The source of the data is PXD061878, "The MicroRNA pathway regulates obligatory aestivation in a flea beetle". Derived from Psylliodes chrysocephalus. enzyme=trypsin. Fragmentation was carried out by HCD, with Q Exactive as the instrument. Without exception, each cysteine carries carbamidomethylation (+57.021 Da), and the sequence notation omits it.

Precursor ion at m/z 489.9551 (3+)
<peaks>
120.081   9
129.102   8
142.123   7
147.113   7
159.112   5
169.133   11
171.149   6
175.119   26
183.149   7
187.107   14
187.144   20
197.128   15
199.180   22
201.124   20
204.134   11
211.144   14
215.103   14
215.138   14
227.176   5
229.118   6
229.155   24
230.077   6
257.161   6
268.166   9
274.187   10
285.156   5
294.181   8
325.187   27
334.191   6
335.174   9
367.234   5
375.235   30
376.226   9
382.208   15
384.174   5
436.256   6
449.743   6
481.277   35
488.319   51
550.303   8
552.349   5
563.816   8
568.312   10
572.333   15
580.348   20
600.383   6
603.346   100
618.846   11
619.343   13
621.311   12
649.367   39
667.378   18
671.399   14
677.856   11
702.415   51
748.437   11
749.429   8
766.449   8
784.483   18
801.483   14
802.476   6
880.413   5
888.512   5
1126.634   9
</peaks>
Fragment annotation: 159.11 [int. VS-CO]; 169.13 [a2]; 175.12 [y1]; 187.11 [int. VS]; 187.14 [int. LT-CO]; 197.13 [b2]; 201.12 [int. TV]; 215.10 [int. VD]; 215.14 [int. LT]; 229.12 [int. DL]; 257.16 [y2-NH3]; 268.17 [int. PVA]; 274.19 [y2]; 285.16 [int. VAN]; 367.23 [b4]; 375.24 [y3]; 382.21 [int. PVAN]; 481.28 [b5]; 488.32 [y4]; 552.35 [a6]; 568.31 [int. PVANVS]; 580.35 [b6]; 603.35 [y5]; 649.37 [b7-H2O]; 667.38 [b7]; 702.42 [y6]; 748.44 [b8-H2O]; 766.45 [b8]; 801.48 [y7]; 888.51 [y8]
Proposed peptide: VPVANVSVVDLTVR [probable, 95%]
Mods: none; Molecular formula: C65H114N18O20; Theoretical neutral mass: 1466.8457 Da; Mass error: -1.5 ppm; Explained intensity: 63%; Species: Psylliodes chrysocephalus; Order not fixed by the main ion series: V1-P2, V3-A4